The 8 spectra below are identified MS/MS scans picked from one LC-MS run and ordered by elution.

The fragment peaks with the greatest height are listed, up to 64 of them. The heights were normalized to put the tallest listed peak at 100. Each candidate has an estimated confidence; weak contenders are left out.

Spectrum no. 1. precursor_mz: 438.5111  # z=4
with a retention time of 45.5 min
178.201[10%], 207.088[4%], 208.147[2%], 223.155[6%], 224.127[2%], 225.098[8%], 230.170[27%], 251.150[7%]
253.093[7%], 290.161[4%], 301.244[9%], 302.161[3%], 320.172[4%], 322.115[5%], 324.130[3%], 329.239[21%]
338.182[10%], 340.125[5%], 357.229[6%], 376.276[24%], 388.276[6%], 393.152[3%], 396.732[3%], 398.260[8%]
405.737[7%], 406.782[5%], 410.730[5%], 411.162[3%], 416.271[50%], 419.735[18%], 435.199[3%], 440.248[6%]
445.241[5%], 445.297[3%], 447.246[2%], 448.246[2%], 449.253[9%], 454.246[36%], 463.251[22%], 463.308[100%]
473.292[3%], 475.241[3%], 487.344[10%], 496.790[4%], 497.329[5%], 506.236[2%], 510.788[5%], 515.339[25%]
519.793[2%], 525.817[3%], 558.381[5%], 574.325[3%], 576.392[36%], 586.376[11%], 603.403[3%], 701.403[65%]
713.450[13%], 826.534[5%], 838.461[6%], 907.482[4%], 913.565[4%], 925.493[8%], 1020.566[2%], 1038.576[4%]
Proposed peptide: (tmt)-VSVADHSLHLSK(tmt)
Probability: 99%
Share of listed intensity explained: 89%; Backbone bonds with an ion: 11 of 11
Ions assigned:
178.201[10%] ?, 207.088[4%] HS-H2O internal, 208.147[2%] ?, 223.155[6%] y2-H2O(2+), 224.127[2%] ?, 225.098[8%] HS internal, 230.170[27%] whole tag, 251.150[7%] LH internal
253.093[7%] DH internal, 290.161[4%] ?, 301.244[9%] a1, 302.161[3%] ?, 320.172[4%] HSL-H2O internal, 322.115[5%] DHS-H2O internal, 324.130[3%] ADH internal, 329.239[21%] b1
338.182[10%] HSL internal, 340.125[5%] DHS internal, 357.229[6%] y4(2+), 376.276[24%] y1, 388.276[6%] a2, 393.152[3%] ?, 396.732[3%] ?, 398.260[8%] b2-H2O
405.737[7%] ?, 406.782[5%] ?, 410.730[5%] b6-H2O(2+), 411.162[3%] ADHS internal, 416.271[50%] b2, 419.735[18%] b6(2+), 435.199[3%] ?, 440.248[6%] ?
445.241[5%] ?, 445.297[3%] y2-H2O, 447.246[2%] ?, 448.246[2%] ?, 449.253[9%] ?, 454.246[36%] b7-H2O(2+), 463.251[22%] b7(2+), 463.308[100%] y2
473.292[3%] ?, 475.241[3%] HSLH internal, 487.344[10%] a3, 496.790[4%] ?, 497.329[5%] b3-H2O, 506.236[2%] ?, 510.788[5%] b8-H2O(2+), 515.339[25%] b3
519.793[2%] b8(2+), 525.817[3%] y7(2+), 558.381[5%] y3-H2O, 574.325[3%] y8-H2O(2+), 576.392[36%] y3, 586.376[11%] b4, 603.403[3%] ?, 701.403[65%] b5
713.450[13%] y4, 826.534[5%] y5, 838.461[6%] b6, 907.482[4%] b7-H2O, 913.565[4%] y6, 925.493[8%] b7, 1020.566[2%] b8-H2O, 1038.576[4%] b8

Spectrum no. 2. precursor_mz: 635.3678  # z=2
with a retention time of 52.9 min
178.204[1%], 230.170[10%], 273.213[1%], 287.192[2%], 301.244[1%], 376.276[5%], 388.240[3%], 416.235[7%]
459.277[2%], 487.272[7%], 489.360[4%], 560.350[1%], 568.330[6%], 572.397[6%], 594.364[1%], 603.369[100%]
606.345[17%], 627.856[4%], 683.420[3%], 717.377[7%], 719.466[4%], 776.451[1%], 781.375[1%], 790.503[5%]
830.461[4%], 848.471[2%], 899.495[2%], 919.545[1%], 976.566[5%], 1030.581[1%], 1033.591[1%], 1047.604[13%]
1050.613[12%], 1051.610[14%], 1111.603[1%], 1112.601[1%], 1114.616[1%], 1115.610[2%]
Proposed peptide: (tmt)-GEAFM(ox)LK(tmt)
Probability: 90%
Share of listed intensity explained: 64%; Backbone bonds with an ion: 5 of 6
Ions assigned:
178.204[1%] ?, 230.170[10%] whole tag, 273.213[1%] ?, 287.192[2%] b1, 301.244[1%] ?, 376.276[5%] y1, 388.240[3%] a2, 416.235[7%] b2
459.277[2%] a3, 487.272[7%] b3, 489.360[4%] y2, 560.350[1%] ?, 568.330[6%] ?, 572.397[6%] y3-CH4SO, 594.364[1%] ?, 603.369[100%] prec-CH4SO(2+)
606.345[17%] ?, 627.856[4%] ?, 683.420[3%] ?, 717.377[7%] b5-CH4SO, 719.466[4%] y4-CH4SO, 776.451[1%] ?, 781.375[1%] b5, 790.503[5%] y5-CH4SO
830.461[4%] b6-CH4SO, 848.471[2%] ?, 899.495[2%] ?, 919.545[1%] y6-CH4SO, 976.566[5%] ?, 1030.581[1%] ?, 1033.591[1%] ?, 1047.604[13%] ?
1050.613[12%] ?, 1051.610[14%] ?, 1111.603[1%] ?, 1112.601[1%] ?, 1114.616[1%] ?, 1115.610[2%] ?

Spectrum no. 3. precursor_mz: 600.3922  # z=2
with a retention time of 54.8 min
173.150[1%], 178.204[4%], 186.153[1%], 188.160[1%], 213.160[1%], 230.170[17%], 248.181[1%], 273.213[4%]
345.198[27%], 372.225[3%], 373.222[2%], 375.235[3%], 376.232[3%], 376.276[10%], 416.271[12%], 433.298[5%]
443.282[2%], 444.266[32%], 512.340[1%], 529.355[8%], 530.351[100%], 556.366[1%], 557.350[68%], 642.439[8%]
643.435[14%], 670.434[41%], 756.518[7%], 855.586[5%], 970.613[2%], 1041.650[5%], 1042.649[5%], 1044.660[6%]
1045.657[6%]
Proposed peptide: (tmt)-DVLIPGK(tmt)
Probability: 99%
Share of listed intensity explained: 88%; Backbone bonds with an ion: 6 of 6
Ions assigned:
173.150[1%] ?, 178.204[4%] ?, 186.153[1%] ?, 188.160[1%] ?, 213.160[1%] VL internal, 230.170[17%] whole tag, 248.181[1%] ?, 273.213[4%] ?
345.198[27%] b1, 372.225[3%] ?, 373.222[2%] ?, 375.235[3%] ?, 376.232[3%] ?, 376.276[10%] y1, 416.271[12%] a2, 433.298[5%] y2
443.282[2%] ?, 444.266[32%] b2, 512.340[1%] y3-H2O, 529.355[8%] a3, 530.351[100%] y3, 556.366[1%] ?, 557.350[68%] b3, 642.439[8%] a4
643.435[14%] y4, 670.434[41%] b4, 756.518[7%] y5, 855.586[5%] y6, 970.613[2%] ?, 1041.650[5%] ?, 1042.649[5%] ?, 1044.660[6%] ?
1045.657[6%] ?

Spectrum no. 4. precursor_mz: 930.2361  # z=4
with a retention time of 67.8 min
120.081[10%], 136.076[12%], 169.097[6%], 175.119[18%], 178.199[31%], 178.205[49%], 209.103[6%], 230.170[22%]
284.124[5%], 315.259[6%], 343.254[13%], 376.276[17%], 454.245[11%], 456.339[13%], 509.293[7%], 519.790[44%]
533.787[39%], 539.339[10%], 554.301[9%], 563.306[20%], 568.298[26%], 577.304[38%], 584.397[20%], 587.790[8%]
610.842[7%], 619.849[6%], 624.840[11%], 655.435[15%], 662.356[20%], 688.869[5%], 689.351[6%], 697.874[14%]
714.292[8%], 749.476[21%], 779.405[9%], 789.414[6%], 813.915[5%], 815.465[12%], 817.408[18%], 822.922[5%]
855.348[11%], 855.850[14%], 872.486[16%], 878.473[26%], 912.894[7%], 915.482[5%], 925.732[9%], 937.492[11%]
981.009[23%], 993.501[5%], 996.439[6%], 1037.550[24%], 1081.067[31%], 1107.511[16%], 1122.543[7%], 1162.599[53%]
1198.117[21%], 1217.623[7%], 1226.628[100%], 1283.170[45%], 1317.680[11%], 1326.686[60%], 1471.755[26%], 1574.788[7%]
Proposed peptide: (tmt)-ILQAC(cam)GGHSLGAYSISSGIQPIREDVAQYIER
Probability: 99%
Share of listed intensity explained: 68%; Backbone bonds with an ion: 20 of 31
Ions assigned:
120.081[10%] ?, 136.076[12%] imm(Y), 169.097[6%] ?, 175.119[18%] y1, 178.199[31%] ?, 178.205[49%] ?, 209.103[6%] ?, 230.170[22%] whole tag
284.124[5%] ?, 315.259[6%] a1, 343.254[13%] b1, 376.276[17%] ?, 454.245[11%] ?, 456.339[13%] b2, 509.293[7%] ?, 519.790[44%] ?
533.787[39%] b8(2+), 539.339[10%] ?, 554.301[9%] ?, 563.306[20%] ?, 568.298[26%] b9-H2O(2+), 577.304[38%] b9(2+), 584.397[20%] b3, 587.790[8%] ?
610.842[7%] ?, 619.849[6%] ?, 624.840[11%] b10-H2O(2+), 655.435[15%] b4, 662.356[20%] b11(2+), 688.869[5%] b12-H2O(2+), 689.351[6%] ?, 697.874[14%] b12(2+)
714.292[8%] ?, 749.476[21%] ?, 779.405[9%] y6, 789.414[6%] ?, 813.915[5%] b14-H2O(2+), 815.465[12%] b5, 817.408[18%] ?, 822.922[5%] b14(2+)
855.348[11%] ?, 855.850[14%] ?, 872.486[16%] b6, 878.473[26%] y7, 912.894[7%] ?, 915.482[5%] ?, 925.732[9%] prec-H2O(4+), 937.492[11%] y16(2+)
981.009[23%] y17(2+), 993.501[5%] y8, 996.439[6%] ?, 1037.550[24%] y18(2+), 1081.067[31%] y19(2+), 1107.511[16%] ?, 1122.543[7%] y9, 1162.599[53%] y20(2+)
1198.117[21%] y21(2+), 1217.623[7%] y22-H2O(2+), 1226.628[100%] y22(2+), 1283.170[45%] y23(2+), 1317.680[11%] y24-H2O(2+), 1326.686[60%] y24(2+), 1471.755[26%] y12-NH3, 1574.788[7%] ?

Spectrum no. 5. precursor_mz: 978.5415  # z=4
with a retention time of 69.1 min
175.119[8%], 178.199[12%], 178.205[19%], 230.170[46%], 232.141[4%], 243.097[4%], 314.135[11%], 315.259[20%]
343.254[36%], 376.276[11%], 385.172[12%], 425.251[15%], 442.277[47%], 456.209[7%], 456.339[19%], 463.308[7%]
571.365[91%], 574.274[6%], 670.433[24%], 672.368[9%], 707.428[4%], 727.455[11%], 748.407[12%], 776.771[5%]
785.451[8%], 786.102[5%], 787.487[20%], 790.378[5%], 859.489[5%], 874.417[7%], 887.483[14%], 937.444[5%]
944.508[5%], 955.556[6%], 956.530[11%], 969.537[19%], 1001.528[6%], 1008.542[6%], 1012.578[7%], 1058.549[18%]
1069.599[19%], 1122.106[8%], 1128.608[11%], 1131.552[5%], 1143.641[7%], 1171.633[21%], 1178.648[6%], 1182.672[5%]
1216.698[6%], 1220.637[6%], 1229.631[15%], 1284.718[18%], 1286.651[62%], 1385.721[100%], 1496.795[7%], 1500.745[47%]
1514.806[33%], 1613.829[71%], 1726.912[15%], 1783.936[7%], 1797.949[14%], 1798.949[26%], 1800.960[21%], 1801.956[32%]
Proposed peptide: (tmt)-ASDETGFIAVHK(tmt)ATEIGGILVNTPEDPNLSK(tmt)
Probability: 90%
Share of listed intensity explained: 15%; Backbone bonds with an ion: 11 of 30
Ions assigned:
175.119[8%] ?, 178.199[12%] ?, 178.205[19%] ?, 230.170[46%] whole tag, 232.141[4%] ?, 243.097[4%] ?, 314.135[11%] ?, 315.259[20%] ?
343.254[36%] ?, 376.276[11%] y1, 385.172[12%] ?, 425.251[15%] ?, 442.277[47%] ?, 456.209[7%] ?, 456.339[19%] ?, 463.308[7%] y2
571.365[91%] ?, 574.274[6%] ?, 670.433[24%] ?, 672.368[9%] ?, 707.428[4%] ?, 727.455[11%] ?, 748.407[12%] b18(3+), 776.771[5%] ?
785.451[8%] ?, 786.102[5%] b19(3+), 787.487[20%] y5, 790.378[5%] b6, 859.489[5%] ?, 874.417[7%] ?, 887.483[14%] ?, 937.444[5%] b7
944.508[5%] ?, 955.556[6%] ?, 956.530[11%] ?, 969.537[19%] ?, 1001.528[6%] ?, 1008.542[6%] b15(2+), 1012.578[7%] ?, 1058.549[18%] ?
1069.599[19%] ?, 1122.106[8%] b18(2+), 1128.608[11%] y8, 1131.552[5%] ?, 1143.641[7%] ?, 1171.633[21%] ?, 1178.648[6%] b19(2+), 1182.672[5%] ?
1216.698[6%] ?, 1220.637[6%] b10, 1229.631[15%] ?, 1284.718[18%] b21(2+), 1286.651[62%] ?, 1385.721[100%] ?, 1496.795[7%] b25-NH3(2+), 1500.745[47%] ?
1514.806[33%] ?, 1613.829[71%] ?, 1726.912[15%] ?, 1783.936[7%] ?, 1797.949[14%] ?, 1798.949[26%] ?, 1800.960[21%] ?, 1801.956[32%] ?

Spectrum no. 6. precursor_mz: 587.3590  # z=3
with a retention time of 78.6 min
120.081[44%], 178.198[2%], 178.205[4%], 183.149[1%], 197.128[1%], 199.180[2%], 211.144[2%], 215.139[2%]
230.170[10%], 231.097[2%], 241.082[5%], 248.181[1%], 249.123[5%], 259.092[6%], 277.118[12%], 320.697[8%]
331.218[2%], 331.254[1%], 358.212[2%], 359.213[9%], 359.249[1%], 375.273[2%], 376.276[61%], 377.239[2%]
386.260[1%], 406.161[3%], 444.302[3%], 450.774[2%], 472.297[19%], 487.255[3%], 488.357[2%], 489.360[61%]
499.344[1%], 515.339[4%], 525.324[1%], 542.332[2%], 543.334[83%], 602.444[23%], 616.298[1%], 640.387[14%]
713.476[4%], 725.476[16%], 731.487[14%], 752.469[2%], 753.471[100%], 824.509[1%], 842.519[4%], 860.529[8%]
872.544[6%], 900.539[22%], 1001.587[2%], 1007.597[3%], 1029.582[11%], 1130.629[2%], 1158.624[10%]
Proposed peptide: (tmt)-ELAPLFEELIK(tmt)
Probability: 99%
Share of listed intensity explained: 95%; Backbone bonds with an ion: 10 of 10
Ions assigned:
120.081[44%] imm(F), 178.198[2%] ?, 178.205[4%] ?, 183.149[1%] PL-CO internal, 197.128[1%] ?, 199.180[2%] ?, 211.144[2%] PL internal, 215.139[2%] ?
230.170[10%] whole tag, 231.097[2%] EE-CO internal, 241.082[5%] EE-H2O internal, 248.181[1%] ?, 249.123[5%] FE-CO internal, 259.092[6%] EE internal, 277.118[12%] FE internal, 320.697[8%] ?
331.218[2%] a1, 331.254[1%] ?, 358.212[2%] PLF internal, 359.213[9%] b1, 359.249[1%] y1-NH3, 375.273[2%] ?, 376.276[61%] y1, 377.239[2%] ?
386.260[1%] ?, 406.161[3%] FEE internal, 444.302[3%] a2, 450.774[2%] ?, 472.297[19%] b2, 487.255[3%] PLFE internal, 488.357[2%] ?, 489.360[61%] y2
499.344[1%] ?, 515.339[4%] a3, 525.324[1%] b3-H2O, 542.332[2%] ?, 543.334[83%] b3, 602.444[23%] y3, 616.298[1%] PLFEE internal, 640.387[14%] b4
713.476[4%] y4-H2O, 725.476[16%] a5, 731.487[14%] y4, 752.469[2%] ?, 753.471[100%] b5, 824.509[1%] ?, 842.519[4%] y5-H2O, 860.529[8%] y5
872.544[6%] a6, 900.539[22%] b6, 1001.587[2%] a7, 1007.597[3%] y6, 1029.582[11%] b7, 1130.629[2%] a8, 1158.624[10%] b8

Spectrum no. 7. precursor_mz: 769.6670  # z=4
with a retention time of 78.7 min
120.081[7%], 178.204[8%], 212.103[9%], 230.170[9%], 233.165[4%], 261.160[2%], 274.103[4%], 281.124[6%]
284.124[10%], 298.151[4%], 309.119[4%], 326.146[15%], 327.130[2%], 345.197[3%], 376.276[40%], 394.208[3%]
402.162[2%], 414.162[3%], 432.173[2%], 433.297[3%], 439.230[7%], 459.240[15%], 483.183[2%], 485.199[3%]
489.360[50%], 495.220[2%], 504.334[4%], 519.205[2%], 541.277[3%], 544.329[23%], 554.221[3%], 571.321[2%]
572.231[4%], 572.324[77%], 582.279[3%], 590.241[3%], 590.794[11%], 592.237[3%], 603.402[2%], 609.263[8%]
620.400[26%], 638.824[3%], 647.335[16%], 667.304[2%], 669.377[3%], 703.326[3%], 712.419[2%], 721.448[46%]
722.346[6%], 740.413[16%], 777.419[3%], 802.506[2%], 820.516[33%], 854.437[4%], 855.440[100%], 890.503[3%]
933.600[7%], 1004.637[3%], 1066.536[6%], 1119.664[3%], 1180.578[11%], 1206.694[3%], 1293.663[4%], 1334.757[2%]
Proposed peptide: (tmt)-DGGIPADPNNIFLSTGASDAIVTMLK(tmt)
Probability: 99%
Share of listed intensity explained: 82%; Backbone bonds with an ion: 19 of 25
Ions assigned:
120.081[7%] imm(F), 178.204[8%] ?, 212.103[9%] PN internal, 230.170[9%] whole tag, 233.165[4%] IF-CO internal, 261.160[2%] IF internal, 274.103[4%] ASD internal, 281.124[6%] ?
284.124[10%] PAD internal, 298.151[4%] ?, 309.119[4%] ?, 326.146[15%] PNN internal, 327.130[2%] DPN internal, 345.197[3%] b1, 376.276[40%] y1, 394.208[3%] ?
402.162[2%] ?, 414.162[3%] ?, 432.173[2%] ?, 433.297[3%] ?, 439.230[7%] PNNI internal, 459.240[15%] b3, 483.183[2%] ?, 485.199[3%] ?
489.360[50%] y2, 495.220[2%] PADPN internal, 504.334[4%] ?, 519.205[2%] ?, 541.277[3%] ?, 544.329[23%] a4, 554.221[3%] ?, 571.321[2%] ?
572.231[4%] ?, 572.324[77%] b4, 582.279[3%] ?, 590.241[3%] ?, 590.794[11%] ?, 592.237[3%] ?, 603.402[2%] ?, 609.263[8%] PADPNN internal
620.400[26%] y3, 638.824[3%] ?, 647.335[16%] ?, 667.304[2%] ?, 669.377[3%] b5, 703.326[3%] ?, 712.419[2%] a6, 721.448[46%] y4
722.346[6%] ?, 740.413[16%] b6, 777.419[3%] ?, 802.506[2%] y5-H2O, 820.516[33%] y5, 854.437[4%] ?, 855.440[100%] b7, 890.503[3%] ?
933.600[7%] y6, 1004.637[3%] y7, 1066.536[6%] b9, 1119.664[3%] y8, 1180.578[11%] b10, 1206.694[3%] y9, 1293.663[4%] b11, 1334.757[2%] y11

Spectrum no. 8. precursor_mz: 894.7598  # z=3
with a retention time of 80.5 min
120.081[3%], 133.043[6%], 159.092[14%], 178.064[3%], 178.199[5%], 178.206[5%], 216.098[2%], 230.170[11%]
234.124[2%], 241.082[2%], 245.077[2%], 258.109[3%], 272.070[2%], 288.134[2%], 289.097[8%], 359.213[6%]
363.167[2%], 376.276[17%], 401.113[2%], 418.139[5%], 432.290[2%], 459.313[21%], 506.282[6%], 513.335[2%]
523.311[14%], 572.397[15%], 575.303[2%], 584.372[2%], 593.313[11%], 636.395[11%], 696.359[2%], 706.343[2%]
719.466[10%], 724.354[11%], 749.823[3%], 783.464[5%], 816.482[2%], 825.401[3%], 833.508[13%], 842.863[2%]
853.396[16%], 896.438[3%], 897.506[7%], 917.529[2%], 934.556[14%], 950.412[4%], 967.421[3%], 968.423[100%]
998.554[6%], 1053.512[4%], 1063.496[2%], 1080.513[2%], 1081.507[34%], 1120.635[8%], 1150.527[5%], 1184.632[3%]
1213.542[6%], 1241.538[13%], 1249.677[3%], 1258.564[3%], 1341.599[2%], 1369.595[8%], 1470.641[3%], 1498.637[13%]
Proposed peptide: (tmt)-EFSMEDIC(cam)QEWTNFIM(ox)K(tmt)
Probability: 99%
Share of listed intensity explained: 90%; Backbone bonds with an ion: 16 of 16
Ions assigned:
120.081[3%] imm(F), 133.043[6%] imm(C(cam)), 159.092[14%] imm(W), 178.064[3%] ?, 178.199[5%] ?, 178.206[5%] ?, 216.098[2%] TN internal, 230.170[11%] whole tag
234.124[2%] ?, 241.082[2%] ?, 245.077[2%] ED internal, 258.109[3%] QE internal, 272.070[2%] ?, 288.134[2%] WT internal, 289.097[8%] C(cam)Q internal, 359.213[6%] b1
363.167[2%] TNF internal, 376.276[17%] y1, 401.113[2%] ?, 418.139[5%] C(cam)QE internal, 432.290[2%] ?, 459.313[21%] y2-CH4SO, 506.282[6%] b2, 513.335[2%] ?
523.311[14%] y2, 572.397[15%] y3-CH4SO, 575.303[2%] b3-H2O, 584.372[2%] ?, 593.313[11%] b3, 636.395[11%] y3, 696.359[2%] a4, 706.343[2%] b4-H2O
719.466[10%] y4-CH4SO, 724.354[11%] b4, 749.823[3%] ?, 783.464[5%] y4, 816.482[2%] ?, 825.401[3%] a5, 833.508[13%] y5-CH4SO, 842.863[2%] ?
853.396[16%] b5, 896.438[3%] ?, 897.506[7%] y5, 917.529[2%] ?, 934.556[14%] y6-CH4SO, 950.412[4%] b6-H2O, 967.421[3%] ?, 968.423[100%] b6
998.554[6%] y6, 1053.512[4%] a7, 1063.496[2%] b7-H2O, 1080.513[2%] ?, 1081.507[34%] b7, 1120.635[8%] y7-CH4SO, 1150.527[5%] ?, 1184.632[3%] y7
1213.542[6%] a8, 1241.538[13%] b8, 1249.677[3%] y8-CH4SO, 1258.564[3%] ?, 1341.599[2%] a9, 1369.595[8%] b9, 1470.641[3%] a10, 1498.637[13%] b10

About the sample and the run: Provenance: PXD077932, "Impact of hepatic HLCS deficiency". Sample origin: Mus musculus. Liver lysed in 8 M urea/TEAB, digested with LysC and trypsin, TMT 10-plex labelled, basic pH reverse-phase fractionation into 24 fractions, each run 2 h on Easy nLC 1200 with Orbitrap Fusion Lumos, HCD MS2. Sample conditions: run type: fraction series; material: liver; genotype: Hlcs floxed; time: 24 h fasted; tmt mix: eGFP-injected control and iCre-injected Hlcs liver knockout; fraction: 8. Cleaved with trypsin. Spectra from Orbitrap Fusion Lumos, fragmentation method HCD.